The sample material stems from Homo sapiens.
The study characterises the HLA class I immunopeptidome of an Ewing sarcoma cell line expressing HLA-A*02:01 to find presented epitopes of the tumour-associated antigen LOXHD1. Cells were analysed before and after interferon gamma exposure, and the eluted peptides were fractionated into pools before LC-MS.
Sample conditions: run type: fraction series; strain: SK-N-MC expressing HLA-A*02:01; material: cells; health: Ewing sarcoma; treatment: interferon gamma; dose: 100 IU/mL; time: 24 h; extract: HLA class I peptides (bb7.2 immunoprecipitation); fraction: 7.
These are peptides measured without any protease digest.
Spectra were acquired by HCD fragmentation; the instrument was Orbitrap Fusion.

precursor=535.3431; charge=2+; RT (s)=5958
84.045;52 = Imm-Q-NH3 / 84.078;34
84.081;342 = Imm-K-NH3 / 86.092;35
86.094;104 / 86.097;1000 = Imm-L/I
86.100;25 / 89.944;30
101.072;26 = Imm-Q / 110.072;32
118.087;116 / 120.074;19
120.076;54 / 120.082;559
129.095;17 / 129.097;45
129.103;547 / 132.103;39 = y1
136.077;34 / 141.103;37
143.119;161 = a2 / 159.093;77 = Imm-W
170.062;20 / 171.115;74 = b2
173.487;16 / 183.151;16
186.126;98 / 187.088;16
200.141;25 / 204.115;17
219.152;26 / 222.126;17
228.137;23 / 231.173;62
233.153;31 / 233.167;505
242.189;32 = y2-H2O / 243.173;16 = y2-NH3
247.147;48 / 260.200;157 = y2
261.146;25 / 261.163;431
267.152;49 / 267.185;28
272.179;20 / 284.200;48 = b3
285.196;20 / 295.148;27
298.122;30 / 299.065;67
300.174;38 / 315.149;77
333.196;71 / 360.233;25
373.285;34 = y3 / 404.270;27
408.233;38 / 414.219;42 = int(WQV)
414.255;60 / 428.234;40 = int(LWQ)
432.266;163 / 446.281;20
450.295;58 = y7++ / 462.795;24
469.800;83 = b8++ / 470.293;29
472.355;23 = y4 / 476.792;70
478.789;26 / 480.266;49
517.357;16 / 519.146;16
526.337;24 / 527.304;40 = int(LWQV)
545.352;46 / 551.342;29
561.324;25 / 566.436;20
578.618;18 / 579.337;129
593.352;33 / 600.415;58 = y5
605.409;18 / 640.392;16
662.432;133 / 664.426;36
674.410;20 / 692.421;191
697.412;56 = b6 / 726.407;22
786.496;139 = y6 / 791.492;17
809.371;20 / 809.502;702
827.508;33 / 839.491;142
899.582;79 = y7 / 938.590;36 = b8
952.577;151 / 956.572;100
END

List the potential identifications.
#1 GLLWQVIKI	99%

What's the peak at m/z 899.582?
At m/z 899.582: y7, corresponding to the last 7 residues (LWQVIKI), charge 1+.

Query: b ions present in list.
b2, b3, b6 and b8.

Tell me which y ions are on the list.
y1, y2, y3, y4, y5, y6 and y7.